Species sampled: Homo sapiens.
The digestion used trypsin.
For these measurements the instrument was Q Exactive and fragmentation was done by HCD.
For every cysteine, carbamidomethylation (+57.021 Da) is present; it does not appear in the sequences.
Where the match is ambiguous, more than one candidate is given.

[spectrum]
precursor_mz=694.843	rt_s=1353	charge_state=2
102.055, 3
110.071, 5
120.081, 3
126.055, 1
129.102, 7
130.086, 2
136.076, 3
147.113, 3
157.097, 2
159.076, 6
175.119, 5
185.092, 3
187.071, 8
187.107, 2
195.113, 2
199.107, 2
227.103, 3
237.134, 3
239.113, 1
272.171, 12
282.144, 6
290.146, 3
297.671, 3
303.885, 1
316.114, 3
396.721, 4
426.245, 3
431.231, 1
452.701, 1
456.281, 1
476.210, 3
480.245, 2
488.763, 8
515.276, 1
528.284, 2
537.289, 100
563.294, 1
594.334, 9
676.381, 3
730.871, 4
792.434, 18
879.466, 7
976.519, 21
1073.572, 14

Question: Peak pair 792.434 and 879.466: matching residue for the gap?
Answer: That is a gap of 87.032, so it matches serine (S) (residue mass 87.032).

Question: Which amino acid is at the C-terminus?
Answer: Arginine, symbol R.

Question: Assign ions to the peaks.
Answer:
y1	175.119
y2	272.171
y4	426.245
y6	594.334
y8	792.434
y8++	396.721
y9	879.466
y10	976.519
y10++	488.763
y11	1073.572
y11++	537.289
b2	187.071
b3	316.114
y9-H2O++	431.231
y10-NH3++	480.245
y11-H2O++	528.284
a2	159.076
int PS-CO	157.097
int PS	185.092
int PP	195.113
int PT	199.107
int EP	227.103
int PPS	282.144
E immonium	102.055

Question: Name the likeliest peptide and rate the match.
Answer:
  DAEPPSPTPAGPPR | 99%

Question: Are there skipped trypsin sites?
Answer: No missed sites.

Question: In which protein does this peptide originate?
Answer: Adenylate cyclase type 6 (ADCY6, O43306), residues 49 to 62.